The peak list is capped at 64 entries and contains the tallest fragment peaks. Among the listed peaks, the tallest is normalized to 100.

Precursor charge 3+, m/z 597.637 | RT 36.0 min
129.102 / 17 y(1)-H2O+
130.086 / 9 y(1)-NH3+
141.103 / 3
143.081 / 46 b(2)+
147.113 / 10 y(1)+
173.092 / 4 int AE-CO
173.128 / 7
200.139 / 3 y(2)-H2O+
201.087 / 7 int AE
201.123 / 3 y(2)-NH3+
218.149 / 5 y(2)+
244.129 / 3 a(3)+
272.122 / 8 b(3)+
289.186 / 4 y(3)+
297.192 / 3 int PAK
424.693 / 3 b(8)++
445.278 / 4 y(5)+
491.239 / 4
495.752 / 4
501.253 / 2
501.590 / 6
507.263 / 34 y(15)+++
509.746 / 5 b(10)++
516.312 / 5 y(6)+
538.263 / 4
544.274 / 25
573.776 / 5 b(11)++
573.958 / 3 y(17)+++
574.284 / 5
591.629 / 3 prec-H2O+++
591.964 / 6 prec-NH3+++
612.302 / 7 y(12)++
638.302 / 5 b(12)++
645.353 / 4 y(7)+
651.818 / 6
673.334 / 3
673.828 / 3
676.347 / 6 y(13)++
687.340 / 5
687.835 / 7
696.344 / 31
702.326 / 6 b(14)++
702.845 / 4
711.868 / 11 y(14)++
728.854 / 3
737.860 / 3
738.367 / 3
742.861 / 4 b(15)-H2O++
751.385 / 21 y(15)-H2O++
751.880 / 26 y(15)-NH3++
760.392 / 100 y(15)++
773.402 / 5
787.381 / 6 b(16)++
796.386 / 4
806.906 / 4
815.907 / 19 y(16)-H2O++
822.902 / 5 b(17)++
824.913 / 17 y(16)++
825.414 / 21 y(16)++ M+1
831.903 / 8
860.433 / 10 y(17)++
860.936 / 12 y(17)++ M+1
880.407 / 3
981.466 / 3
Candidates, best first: {"AAEPAKIEAVQEAGVAAK plus a calcium ion in place of two protons (+37.947 Da), site not determined": 0.90}
Precursor neutral mass: 1789.889 Da

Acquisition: Organism of origin: Nasonia vitripennis. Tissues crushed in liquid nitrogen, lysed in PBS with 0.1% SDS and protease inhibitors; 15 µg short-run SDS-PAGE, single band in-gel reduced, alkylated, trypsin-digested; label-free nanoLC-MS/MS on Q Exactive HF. The protease here was trypsin. Spectrometer: Q Exactive HF.